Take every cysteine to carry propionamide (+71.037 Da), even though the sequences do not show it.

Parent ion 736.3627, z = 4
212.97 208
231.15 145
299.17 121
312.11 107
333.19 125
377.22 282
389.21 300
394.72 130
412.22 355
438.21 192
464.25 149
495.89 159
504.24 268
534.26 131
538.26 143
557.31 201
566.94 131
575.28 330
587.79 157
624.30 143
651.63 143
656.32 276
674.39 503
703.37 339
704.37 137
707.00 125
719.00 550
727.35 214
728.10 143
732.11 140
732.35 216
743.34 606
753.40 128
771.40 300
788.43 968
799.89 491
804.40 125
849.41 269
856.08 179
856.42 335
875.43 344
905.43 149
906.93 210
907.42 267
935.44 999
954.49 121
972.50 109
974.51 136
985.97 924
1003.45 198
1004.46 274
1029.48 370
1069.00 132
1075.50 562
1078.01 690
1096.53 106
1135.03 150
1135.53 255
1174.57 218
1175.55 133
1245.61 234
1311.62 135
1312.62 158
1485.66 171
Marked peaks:
  389.21 y3 +VDR
  504.24 y4 +D
  575.28 y5 +A
  703.37 y6 +K
  875.43 y8 +GD
  438.21 y8++
  1004.46 y9 +E
  1075.50 y10 +A
  538.26 y10++
  1174.57 y11 +V
  587.79 y11++
  1311.62 y12 +H
  656.32 y12++
  1485.66 y13 +C
  743.34 y13++
  495.89 y13+++
  799.89 y14++ +I
  849.41 y15++ +V
  906.93 y16++ +D
  935.44 y17++ +G
  985.97 y18++ +T
  1029.48 y19++ +S
  1078.01 y20++ +P
  719.00 y20+++
  1135.03 y21++ +N
  856.08 y24+++ +PTV
  377.22 b3 +KTF
  674.39 b6 +PTV
  788.43 b7 +N
  394.72 b7++
  972.50 b9 +PS
  1245.61 b12 +TGD
  1069.00 y20-H2O++
  557.31 b5-H2O
  771.40 b7-NH3
  954.49 b9-H2O
  732.11 precursor-NH3++++
  312.11 CH internal
  412.22 PTVN internal
  732.35 precursor-NH3++++ isotope
  856.42 y24+++ isotope
  907.42 y16++ isotope
  1135.53 y21++ isotope
  1312.62 y12 isotope
Ranked matches:
1. KTFPTVNPSTGDVICHVAEGDKADVDR | 99%
Modified residues: only the fixed ones | Protein's organism: Bos taurus | Stretches of unproven order: K1-F3, P4-V6, G20-D21, V25-R27

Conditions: The sample was taken from Bos taurus. Recorded for this sample: strain: German Holstein; material: kidney cortex and medulla; medium: total mixed ration, 15% crude protein. Enzyme used for proteolysis: trypsin. The data come from Q Exactive HF.